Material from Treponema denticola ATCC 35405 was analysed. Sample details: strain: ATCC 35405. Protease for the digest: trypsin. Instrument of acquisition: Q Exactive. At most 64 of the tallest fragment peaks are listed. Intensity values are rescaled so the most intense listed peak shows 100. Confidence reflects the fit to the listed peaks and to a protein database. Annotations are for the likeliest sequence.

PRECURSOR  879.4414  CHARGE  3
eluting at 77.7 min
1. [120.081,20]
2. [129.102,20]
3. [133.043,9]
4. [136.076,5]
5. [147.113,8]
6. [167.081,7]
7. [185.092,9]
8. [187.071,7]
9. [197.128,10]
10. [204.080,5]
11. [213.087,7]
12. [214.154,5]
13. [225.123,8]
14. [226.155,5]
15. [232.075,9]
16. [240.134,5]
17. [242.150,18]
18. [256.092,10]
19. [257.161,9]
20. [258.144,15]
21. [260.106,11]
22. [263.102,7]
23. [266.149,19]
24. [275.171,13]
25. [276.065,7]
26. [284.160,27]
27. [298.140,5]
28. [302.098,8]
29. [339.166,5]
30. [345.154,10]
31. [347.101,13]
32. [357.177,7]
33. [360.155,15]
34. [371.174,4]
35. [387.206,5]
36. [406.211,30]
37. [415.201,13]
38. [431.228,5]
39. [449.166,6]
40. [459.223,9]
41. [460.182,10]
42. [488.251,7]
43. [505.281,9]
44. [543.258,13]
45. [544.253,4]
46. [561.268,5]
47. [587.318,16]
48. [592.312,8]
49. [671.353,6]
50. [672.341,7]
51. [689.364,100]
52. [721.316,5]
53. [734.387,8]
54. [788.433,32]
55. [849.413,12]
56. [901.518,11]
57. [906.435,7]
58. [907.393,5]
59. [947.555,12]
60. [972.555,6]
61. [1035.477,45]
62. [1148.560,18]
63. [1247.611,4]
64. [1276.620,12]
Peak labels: 147.113 = y1+ +K | 275.171 = y2+ +Q | 406.211 = y3+ +M | 505.281 = y4+ +V | 592.312 = y5+ +S | 689.364 = y6+ +P | 788.433 = y7+ +V | 901.518 = y8+ +I | 972.555 = y9+ +A | 1247.611 = y11+ +DC(+57.02) | 226.155 = b2+ +KP | 488.251 = b4+ +DF | 587.318 = b5+ +V | 734.387 = b6+ +F | 849.413 = b7+ +D | 906.435 = b8+ +G | 1035.477 = b9+ +E | 1148.560 = b10+ +I | 1276.620 = b11+ +Q | 129.102 = y1-H2O+ | 257.161 = y2-H2O+ | 258.144 = y2-NH3+ | 671.353 = y6-H2O+ | 672.341 = y6-NH3+ | 167.081 = PS-H2O internal | 185.092 = PS internal | 187.071 = GE internal | 197.128 = VP internal | 204.080 = C(+57.02)A-CO internal | 213.087 = PD internal | 214.154 = IQ-CO internal | 232.075 = C(+57.02)A internal | 242.150 = IQ internal | 260.106 = MQ internal | 263.102 = DF internal | 266.149 = VPS-H2O internal | 276.065 = DC(+57.02) internal | 284.160 = VPS internal | 302.098 = DGE internal | 347.101 = DC(+57.02)A internal | 357.177 = QLD internal | 360.155 = PDF internal | 415.201 = PSVM internal | 449.166 = FDGE internal | 459.223 = PDFV internal | 460.182 = LDC(+57.02)A internal | 543.258 = PSVMQ internal | 721.316 = PDFVFD internal | 120.081 = F immonium | 133.043 = C(cam) immonium
Sequence: KPDFVFDGEIQLDC(+57.02)AIVPSVMQK
Confidence: confident, 99%
Competing matches: none
Monoisotopic mass: 2635.3026 Da; Precursor mass error: -0.1 ppm; Explained intensity: 88%; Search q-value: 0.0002; Protein: Phosphate acetyltransferase (pta, Q73RP3); Protein's organism: Treponema denticola; Precursor neutral mass: 2635.302 Da; Order not shown by the fragments: K1-P2, D3-F4, D13-C14